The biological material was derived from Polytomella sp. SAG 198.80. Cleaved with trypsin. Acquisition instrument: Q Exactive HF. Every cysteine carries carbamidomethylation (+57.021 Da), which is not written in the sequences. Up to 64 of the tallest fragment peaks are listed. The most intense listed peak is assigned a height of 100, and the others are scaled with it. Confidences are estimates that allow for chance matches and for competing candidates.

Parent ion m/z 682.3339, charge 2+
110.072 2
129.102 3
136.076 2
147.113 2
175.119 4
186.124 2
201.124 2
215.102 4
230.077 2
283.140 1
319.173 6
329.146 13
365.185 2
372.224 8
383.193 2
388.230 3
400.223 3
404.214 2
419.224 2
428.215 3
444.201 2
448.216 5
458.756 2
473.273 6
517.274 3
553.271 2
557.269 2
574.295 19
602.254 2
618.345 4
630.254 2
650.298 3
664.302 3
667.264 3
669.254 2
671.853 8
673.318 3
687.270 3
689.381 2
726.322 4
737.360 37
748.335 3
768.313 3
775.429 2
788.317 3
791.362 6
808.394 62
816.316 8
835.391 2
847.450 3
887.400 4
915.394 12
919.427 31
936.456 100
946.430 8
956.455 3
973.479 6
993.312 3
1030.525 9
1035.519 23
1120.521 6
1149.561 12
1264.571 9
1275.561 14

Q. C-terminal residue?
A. Arginine, i.e. R.

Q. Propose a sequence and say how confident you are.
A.
- VDNVQAYGEVNR | 0.99

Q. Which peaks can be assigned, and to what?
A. 136.076 Imm-Y, 175.119 y1, 215.102 b2, 230.077 internal DN, 329.146 b3, 388.230 y3, 428.215 b4, 517.274 y4, 557.269 y5-NH3, 574.295 y5, 737.360 y6, 791.362 y7-NH3, 808.394 y7, 919.427 y8-NH3, 936.456 y8, 1035.519 y9, 1149.561 y10

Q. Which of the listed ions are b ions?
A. b2, b3 and b4.

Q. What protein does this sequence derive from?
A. EIF2B subunit epsilon/gamma LbH domain-containing protein (PPAR00522_LOCUS20257, A0A7S0VKK6, Polytomella parva), residues 151 to 162.

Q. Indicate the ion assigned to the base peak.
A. The signal at m/z 936.456 corresponds to y8, namely the last 8 residues (QAYGEVNR), charge 1+.